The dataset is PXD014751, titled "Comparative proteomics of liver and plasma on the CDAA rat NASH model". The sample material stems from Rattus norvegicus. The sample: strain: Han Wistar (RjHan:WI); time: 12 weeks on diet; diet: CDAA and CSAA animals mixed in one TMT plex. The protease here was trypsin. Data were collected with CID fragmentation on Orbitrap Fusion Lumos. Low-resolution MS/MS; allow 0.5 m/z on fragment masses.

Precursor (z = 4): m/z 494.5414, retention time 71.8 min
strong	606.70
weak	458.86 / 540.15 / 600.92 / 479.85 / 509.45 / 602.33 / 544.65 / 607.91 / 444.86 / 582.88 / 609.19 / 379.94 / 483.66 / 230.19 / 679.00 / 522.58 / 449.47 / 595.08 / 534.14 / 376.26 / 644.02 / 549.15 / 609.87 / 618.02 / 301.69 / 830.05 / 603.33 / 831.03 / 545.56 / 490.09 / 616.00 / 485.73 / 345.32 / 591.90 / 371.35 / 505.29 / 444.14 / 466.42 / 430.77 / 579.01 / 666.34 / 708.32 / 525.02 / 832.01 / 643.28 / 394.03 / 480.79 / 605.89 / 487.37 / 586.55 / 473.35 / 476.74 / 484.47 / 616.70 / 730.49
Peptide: (+229.16)-TAK(+229.16)EEAERPEK(+229.16) [confident]
Modified residues: a TMT 6/10/11-plex tag on the N-terminus, a TMT 6/10/11-plex tag on K3 and a TMT 6/10/11-plex tag on K11 | Molecular formula: C77[13C]12H150N19[15N]3O27 | Calculated monoisotopic mass: 1974.1354 Da | Backbone bonds with an ion: 4 of 10 | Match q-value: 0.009 | Protein's organism: Rattus norvegicus | Measured neutral mass: 1974.136 Da | Order not shown by the fragments: T1-E5, A6-E7, P9-E10
Labelled peaks:
301.69 → y3++
376.26 → y1
379.94 → y4++
458.86 → b8+++
479.85 → y6++
509.45 → b5++
544.65 → y7++ or b6++
602.33 → y3
603.33 → y3 iso1
609.19 → y8++ or b7++